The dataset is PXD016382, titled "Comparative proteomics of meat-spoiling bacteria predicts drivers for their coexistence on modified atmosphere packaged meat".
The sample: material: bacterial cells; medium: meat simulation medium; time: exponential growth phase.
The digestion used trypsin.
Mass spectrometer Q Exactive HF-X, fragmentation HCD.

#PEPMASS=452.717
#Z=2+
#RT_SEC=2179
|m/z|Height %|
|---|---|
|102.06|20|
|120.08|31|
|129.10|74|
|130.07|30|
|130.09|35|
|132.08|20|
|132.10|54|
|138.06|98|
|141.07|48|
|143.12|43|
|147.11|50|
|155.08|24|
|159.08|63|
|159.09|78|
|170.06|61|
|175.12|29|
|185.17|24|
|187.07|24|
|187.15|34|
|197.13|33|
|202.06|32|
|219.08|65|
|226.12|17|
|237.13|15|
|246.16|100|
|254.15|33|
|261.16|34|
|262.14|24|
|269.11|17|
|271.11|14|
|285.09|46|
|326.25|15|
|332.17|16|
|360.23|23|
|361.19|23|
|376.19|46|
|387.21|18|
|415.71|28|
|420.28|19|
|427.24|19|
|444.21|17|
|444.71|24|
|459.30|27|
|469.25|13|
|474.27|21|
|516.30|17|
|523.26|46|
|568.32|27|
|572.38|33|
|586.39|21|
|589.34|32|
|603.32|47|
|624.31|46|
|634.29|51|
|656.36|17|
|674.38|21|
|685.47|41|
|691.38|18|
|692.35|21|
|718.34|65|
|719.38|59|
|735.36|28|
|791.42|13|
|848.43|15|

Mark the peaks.
102.06 (E immonium); 159.09 (W immonium); 175.12 (y1); 246.16 (y2); 361.19 (y3); 474.27 (y4); 603.32 (y5); 718.34 (y6)

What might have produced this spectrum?
WDEIDAR (99%)